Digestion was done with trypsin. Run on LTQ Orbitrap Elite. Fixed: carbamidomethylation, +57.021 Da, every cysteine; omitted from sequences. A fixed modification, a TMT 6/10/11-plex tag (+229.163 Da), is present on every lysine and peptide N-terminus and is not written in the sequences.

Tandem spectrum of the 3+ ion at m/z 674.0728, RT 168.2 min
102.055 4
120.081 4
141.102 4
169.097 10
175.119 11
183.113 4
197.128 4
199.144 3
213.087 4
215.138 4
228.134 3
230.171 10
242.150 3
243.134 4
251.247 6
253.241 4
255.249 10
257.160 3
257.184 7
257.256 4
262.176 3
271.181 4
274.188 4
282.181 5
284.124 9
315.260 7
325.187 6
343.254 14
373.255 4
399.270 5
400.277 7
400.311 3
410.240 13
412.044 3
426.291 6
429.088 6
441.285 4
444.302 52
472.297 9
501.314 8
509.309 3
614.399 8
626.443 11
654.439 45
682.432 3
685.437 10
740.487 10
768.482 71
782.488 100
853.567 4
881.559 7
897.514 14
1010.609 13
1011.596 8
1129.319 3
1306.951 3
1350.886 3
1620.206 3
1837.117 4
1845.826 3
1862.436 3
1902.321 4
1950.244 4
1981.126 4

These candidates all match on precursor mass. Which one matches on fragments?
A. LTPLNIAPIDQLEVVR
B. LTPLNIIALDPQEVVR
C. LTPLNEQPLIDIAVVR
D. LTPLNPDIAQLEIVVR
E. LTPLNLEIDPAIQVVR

LTPLNLEIDPAIQVVR, listed as E.

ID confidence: 99%
Explained peaks: 175.119: y_1, 274.188: y_2, 373.255: y_3, 501.314: y_4, 614.399: y_5, 685.437: y_6, 782.488: y_7, 897.514: y_8, 343.254: b_1, 444.302: b_2, 654.439: b_4, 768.482: b_5, 881.559: b_6, 1010.609: b_7, 257.160: y_2-NH3, 426.291: b_2-H2O, 315.260: a_1, 626.443: a_4, 740.487: a_5, 853.567: a_6, 141.102: internal-PA-CO, 169.097: internal-PA, 199.144: internal-VV, 213.087: internal-DP, 215.138: internal-LE-CO, 228.134: internal-LN, 242.150: internal-IQ, 243.134: internal-LE, 282.181: internal-PAI, 284.124: internal-DPA, 325.187: internal-PLN, 410.240: internal-PAIQ, 509.309: internal-PAIQV, 102.055: imm(E), 230.171: cleaved tag